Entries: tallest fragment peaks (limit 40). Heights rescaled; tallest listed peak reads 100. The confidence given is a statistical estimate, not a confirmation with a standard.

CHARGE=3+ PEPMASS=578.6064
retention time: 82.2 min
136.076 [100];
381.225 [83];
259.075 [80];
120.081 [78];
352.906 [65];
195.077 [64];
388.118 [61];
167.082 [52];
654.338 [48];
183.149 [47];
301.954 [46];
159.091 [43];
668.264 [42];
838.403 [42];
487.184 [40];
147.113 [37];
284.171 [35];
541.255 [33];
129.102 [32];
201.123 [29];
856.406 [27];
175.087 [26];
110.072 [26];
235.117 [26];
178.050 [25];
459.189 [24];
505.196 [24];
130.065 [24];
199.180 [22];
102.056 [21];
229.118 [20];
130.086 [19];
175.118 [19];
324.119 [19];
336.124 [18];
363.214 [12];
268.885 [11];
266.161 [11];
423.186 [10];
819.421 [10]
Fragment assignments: y1+ 147.113, y2+ 284.171, y3+ 381.225, y4+ 541.255, y5+ 654.338, y6+ 856.406, b4+ 505.196, b5+ 668.264, y1-H2O+ 129.102, y1-NH3+ 130.086, y2-H2O+ 266.161, y3-H2O+ 363.214, b2-H2O+ 259.075, b3-H2O+ 388.118, b4-H2O+ 487.184, a1+ 102.056, int(EV-CO) 201.123, int(EV) 229.118, int(PH) 235.117, Imm-H 110.072, Imm-Y 136.076, Imm-W 159.091
First choice: EM[Oxidation]EVYPIW[Oxidation]LC[Carbamidomethyl]PHK (0.90)
Modified residues: oxidation on M2, oxidation on W8 and carbamidomethylation on C10
Formula: C79H116N18O22S2
Theoretical neutral mass: 1732.7953 Da
Error: +1.2 ppm
Intensity explained: 58%
Bond coverage: 8 of 12
Organism: Arabidopsis thaliana
Measured neutral mass: 1732.797 Da

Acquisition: The sample material stems from Arabidopsis thaliana. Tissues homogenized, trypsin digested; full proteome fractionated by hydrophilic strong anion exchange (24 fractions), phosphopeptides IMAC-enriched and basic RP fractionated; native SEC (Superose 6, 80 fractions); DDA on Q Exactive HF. Recorded for this sample: strain: Columbia-0; genotype: wild type. The sample was digested using trypsin. Spectra were acquired by HCD fragmentation; the instrument was Q Exactive HF.